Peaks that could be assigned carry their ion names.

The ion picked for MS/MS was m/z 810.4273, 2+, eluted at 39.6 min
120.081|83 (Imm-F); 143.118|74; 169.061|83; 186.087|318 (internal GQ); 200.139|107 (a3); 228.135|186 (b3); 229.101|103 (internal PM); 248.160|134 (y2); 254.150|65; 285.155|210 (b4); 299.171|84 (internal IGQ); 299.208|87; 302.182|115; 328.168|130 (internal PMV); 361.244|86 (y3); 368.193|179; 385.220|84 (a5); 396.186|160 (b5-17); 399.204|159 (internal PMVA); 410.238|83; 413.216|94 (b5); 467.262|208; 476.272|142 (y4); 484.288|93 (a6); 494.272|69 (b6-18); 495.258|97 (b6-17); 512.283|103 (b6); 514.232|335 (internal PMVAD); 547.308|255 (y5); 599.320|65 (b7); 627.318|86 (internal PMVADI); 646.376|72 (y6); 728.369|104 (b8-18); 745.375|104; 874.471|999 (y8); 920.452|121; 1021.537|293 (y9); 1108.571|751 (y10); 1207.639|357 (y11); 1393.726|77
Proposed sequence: GGIGQVSFPMVADITK
Estimated confidence: 0.99
Mods: none; Chemical formula: C72H118N18O22S; Monoisotopic mass: 1618.8389 Da; Error: +0.7 ppm; Matched intensity: 83%; Bond coverage: 11 of 15; Species: Helicobacter pylori

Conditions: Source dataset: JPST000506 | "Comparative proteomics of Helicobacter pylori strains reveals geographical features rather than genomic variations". The proteins underwent trypsin digestion.